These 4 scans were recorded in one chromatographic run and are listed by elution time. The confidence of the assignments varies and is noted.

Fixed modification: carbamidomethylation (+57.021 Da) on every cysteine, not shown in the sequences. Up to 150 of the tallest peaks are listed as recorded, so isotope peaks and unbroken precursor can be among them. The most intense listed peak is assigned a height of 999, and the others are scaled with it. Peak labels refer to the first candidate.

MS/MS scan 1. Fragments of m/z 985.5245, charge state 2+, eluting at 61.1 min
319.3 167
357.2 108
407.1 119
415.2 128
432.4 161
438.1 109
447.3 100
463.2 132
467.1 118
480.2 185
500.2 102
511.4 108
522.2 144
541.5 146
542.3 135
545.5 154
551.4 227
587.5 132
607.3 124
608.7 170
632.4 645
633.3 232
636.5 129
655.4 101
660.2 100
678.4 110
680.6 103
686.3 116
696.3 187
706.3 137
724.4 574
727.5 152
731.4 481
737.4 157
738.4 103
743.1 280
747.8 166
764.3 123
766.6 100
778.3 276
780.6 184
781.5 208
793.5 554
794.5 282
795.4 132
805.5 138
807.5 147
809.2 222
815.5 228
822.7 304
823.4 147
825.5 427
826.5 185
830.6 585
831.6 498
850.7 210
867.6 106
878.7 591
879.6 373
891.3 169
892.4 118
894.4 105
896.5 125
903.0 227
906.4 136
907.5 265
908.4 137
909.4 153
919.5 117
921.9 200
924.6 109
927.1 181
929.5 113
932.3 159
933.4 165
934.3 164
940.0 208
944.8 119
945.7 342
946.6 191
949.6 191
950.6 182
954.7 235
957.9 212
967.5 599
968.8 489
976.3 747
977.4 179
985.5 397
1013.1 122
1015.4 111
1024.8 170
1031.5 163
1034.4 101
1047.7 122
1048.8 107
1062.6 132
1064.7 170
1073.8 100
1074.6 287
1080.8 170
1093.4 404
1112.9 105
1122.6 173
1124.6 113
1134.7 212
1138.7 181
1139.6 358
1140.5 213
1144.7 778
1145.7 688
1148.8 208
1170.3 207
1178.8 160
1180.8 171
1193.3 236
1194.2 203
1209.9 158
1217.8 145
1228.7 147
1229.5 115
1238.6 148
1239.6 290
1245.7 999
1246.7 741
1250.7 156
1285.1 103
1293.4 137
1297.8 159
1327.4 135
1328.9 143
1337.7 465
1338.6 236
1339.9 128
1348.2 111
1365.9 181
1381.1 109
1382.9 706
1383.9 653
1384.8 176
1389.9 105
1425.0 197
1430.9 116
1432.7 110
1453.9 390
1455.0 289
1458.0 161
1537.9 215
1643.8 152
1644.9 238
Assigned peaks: 319.3 -> y3 | 432.4 -> y4 | 545.5 -> y5 | 632.4 -> y6 | 731.4 -> y7 | 830.6 -> y8 | 945.7 -> y9 | 1073.8 -> y10 | 1144.7 -> y11 | 1245.7 -> y12 | 1382.9 -> y13 | 1453.9 -> y14 | 727.5 -> y14++ | 415.2 -> b4 | 587.5 -> b6 | 724.4 -> b7 | 825.5 -> b8 | 896.5 -> b9 | 1139.6 -> b11 | 1238.6 -> b12 | 1337.7 -> b13 | 1537.9 -> b15 | 1228.7 -> y12-NH3 | 807.5 -> b8-H2O | 976.3 -> p-H2O++ | 633.3 -> y6 13C | 826.5 -> b8 13C | 946.6 -> y9 13C | 1140.5 -> b11 13C | 1145.7 -> y11 13C | 1246.7 -> y12 13C | 1338.6 -> b13 13C | 1383.9 -> y13 13C | 1455.0 -> y14 13C
Putative peptide: TALETAHTAQDVVSILSGR with an M+1 precursor 99%

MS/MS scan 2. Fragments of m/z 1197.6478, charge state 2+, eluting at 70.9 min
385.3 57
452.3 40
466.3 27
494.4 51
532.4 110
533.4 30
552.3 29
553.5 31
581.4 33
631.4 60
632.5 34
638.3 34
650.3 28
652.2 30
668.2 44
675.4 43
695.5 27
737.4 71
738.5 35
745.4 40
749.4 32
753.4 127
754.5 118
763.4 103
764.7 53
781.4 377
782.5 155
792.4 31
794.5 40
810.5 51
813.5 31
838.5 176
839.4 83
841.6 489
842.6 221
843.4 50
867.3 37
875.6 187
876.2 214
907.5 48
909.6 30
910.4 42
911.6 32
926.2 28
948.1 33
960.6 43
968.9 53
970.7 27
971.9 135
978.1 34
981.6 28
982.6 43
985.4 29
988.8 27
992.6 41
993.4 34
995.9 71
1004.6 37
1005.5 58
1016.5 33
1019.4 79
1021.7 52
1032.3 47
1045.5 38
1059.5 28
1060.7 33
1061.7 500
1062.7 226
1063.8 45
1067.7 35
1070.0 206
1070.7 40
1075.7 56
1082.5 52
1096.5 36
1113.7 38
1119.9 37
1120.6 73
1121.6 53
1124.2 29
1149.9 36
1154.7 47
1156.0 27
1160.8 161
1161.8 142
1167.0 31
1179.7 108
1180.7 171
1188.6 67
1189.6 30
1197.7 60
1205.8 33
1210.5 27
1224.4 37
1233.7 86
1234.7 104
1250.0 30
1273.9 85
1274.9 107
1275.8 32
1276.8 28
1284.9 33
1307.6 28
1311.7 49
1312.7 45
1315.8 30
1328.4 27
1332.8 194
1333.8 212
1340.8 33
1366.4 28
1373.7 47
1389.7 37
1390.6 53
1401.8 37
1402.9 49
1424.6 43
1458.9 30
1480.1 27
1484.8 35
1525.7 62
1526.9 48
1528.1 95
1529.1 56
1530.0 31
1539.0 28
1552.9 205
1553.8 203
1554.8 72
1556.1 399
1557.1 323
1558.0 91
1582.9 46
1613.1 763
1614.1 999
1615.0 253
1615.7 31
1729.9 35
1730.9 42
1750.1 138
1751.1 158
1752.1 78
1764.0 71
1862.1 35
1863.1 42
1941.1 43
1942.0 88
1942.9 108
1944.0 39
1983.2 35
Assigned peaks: 385.3 -> y3 | 532.4 -> y4 | 841.6 -> y7 | 1004.6 -> y8 | 1061.7 -> y9 | 1160.8 -> y10 | 1273.9 -> y11 | 1401.8 -> y12 | 1458.9 -> y13 | 1556.1 -> y14 | 1613.1 -> y15 | 1750.1 -> y16 | 875.6 -> y16++ | 781.4 -> b7 | 838.5 -> b8 | 992.6 -> b10 | 1120.6 -> b11 | 1233.7 -> b12 | 1332.8 -> b13 | 1389.7 -> b14 | 1552.9 -> b15 | 1862.1 -> b18 | 1539.0 -> y14-NH3 | 763.4 -> b7-H2O | 1315.8 -> b13-NH3 | 753.4 -> a7 | 810.5 -> a8 | 907.5 -> a9 | 533.4 -> y4 13C | 782.5 -> b7 13C | 839.4 -> b8 13C | 842.6 -> y7 13C | 1062.7 -> y9 13C | 1121.6 -> b11 13C | 1161.8 -> y10 13C | 1553.8 -> b15 13C | 1557.1 -> y14 13C | 1751.1 -> y16 13C | 1863.1 -> b18 13C
Putative peptide: GGEITWHGPGQLVGYPIVFLPR with an M+1 precursor 95%

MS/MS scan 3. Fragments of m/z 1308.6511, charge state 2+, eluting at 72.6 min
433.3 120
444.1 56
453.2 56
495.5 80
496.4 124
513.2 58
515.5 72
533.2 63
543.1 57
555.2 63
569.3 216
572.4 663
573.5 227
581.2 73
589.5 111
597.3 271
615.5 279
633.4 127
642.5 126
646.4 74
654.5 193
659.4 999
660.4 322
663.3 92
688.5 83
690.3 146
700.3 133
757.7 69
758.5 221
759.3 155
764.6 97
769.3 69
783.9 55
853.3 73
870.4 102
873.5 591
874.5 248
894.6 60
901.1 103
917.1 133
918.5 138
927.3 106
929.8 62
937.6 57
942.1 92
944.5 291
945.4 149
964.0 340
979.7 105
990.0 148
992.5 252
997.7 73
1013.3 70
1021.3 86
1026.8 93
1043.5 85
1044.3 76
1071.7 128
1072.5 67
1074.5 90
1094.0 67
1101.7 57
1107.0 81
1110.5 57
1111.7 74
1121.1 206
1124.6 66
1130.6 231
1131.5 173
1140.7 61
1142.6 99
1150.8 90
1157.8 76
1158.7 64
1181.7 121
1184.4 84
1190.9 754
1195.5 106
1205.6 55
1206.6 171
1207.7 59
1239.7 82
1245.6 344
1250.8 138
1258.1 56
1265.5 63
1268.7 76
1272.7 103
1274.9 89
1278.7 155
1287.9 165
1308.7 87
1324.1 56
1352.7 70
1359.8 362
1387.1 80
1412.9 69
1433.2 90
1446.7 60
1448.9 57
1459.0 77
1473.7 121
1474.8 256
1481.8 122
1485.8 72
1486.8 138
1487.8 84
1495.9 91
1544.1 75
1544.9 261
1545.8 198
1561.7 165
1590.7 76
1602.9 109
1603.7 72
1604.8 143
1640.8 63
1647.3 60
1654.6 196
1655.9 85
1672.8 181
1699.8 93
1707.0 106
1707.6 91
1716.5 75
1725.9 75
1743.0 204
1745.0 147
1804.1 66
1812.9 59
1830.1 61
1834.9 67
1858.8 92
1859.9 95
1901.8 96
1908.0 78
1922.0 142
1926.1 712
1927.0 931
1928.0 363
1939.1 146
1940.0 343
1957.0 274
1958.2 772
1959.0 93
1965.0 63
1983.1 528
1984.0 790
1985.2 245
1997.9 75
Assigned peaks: 572.4 -> y6 | 659.4 -> y7 | 758.5 -> y8 | 873.5 -> y9 | 944.5 -> y10 | 1130.6 -> y11 | 1245.6 -> y12 | 1473.7 -> y14 | 1602.9 -> y15 | 1926.1 -> y18 | 1983.1 -> y19 | 1157.8 -> y22++ | 633.4 -> b6 | 690.3 -> b7 | 1142.6 -> b11 | 1485.8 -> b14 | 1743.0 -> b16 | 1957.0 -> b18 | 1908.0 -> y18-H2O | 1965.0 -> y19-H2O | 1124.6 -> b11-H2O | 1239.7 -> b12-H2O | 1352.7 -> b13-H2O | 1725.9 -> b16-NH3 | 573.5 -> y6 13C | 660.4 -> y7 13C | 874.5 -> y9 13C | 945.4 -> y10 13C | 1131.5 -> y11 13C | 1603.7 -> y15 13C | 1927.0 -> y18 13C | 1984.0 -> y19 13C
Putative peptide: TTVIFAGPPEEDIDWADVSPGASLK with an M+1 precursor 99%

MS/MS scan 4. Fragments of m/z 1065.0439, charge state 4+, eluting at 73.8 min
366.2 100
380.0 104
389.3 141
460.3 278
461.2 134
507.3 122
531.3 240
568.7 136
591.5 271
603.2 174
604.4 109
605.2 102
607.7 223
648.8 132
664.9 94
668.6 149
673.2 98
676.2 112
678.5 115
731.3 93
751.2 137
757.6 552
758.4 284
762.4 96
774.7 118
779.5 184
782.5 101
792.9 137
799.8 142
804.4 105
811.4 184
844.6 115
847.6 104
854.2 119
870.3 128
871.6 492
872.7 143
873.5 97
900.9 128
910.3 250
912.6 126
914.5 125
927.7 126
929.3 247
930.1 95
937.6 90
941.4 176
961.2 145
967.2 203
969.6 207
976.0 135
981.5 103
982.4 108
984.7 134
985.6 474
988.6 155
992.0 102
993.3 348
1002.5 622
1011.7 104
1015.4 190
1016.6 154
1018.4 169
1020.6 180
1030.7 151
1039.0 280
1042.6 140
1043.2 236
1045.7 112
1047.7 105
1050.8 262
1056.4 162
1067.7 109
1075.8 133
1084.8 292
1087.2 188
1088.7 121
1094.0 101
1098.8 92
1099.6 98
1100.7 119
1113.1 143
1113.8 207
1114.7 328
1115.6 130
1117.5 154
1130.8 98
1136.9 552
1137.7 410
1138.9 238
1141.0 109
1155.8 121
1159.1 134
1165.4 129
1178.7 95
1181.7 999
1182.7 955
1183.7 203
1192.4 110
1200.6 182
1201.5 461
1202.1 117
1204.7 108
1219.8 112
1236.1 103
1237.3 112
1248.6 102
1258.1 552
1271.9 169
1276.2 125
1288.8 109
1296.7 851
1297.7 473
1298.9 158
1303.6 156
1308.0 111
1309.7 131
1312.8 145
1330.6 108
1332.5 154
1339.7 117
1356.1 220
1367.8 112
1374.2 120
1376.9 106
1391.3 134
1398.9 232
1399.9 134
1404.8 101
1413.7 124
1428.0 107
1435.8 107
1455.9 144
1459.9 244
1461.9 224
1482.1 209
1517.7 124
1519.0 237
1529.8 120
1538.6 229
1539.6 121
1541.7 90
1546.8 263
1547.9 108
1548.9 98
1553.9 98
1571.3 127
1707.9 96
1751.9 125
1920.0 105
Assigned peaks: 389.3 -> y3 | 460.3 -> y4 | 531.3 -> y5 | 757.6 -> y7 | 871.6 -> y8 | 985.6 -> y9 | 1084.8 -> y10 | 1181.7 -> y11 | 1296.7 -> y12 | 1459.9 -> y13 | 1546.8 -> y14 | 1099.6 -> y20++ | 844.6 -> b16++ | 1030.7 -> b20++ | 1087.2 -> b21++ | 1136.9 -> b22++ | 1258.1 -> b24++ | 1114.7 -> b10-H2O | 1002.5 -> b19++ or b9-NH3 | 1529.8 -> y14-NH3 or b29-H2O++ | 758.4 -> y7 13C | 872.7 -> y8 13C | 1115.6 -> b10-H2O 13C | 1297.7 -> y12 13C | 1547.9 -> y14 13C
Putative peptide: HYFGVTADKLDLGQAAMLAGLVQN(+0.98)PVSYDPVNNPEAAITR 35% / HYFGVTADKLDLGQ(+0.98)AAMLAGLVQNPVSYDPVNNPEAAITR 25% / HYFGVTADKLDLGQAAMLAGLVQNPVSYDPVNNPEAAITR with an M+1 precursor 25% / other 15%
The 1 Da shift has two readings: isotope or deamidation.

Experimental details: Sample origin: Cutibacterium granulosum DSM 20700. The proteins underwent trypsin digestion. Mass spectrometer: Orbitrap Fusion Lumos. Fragmentation method: CID. Fragment masses are of low resolution, good to about 0.5 m/z.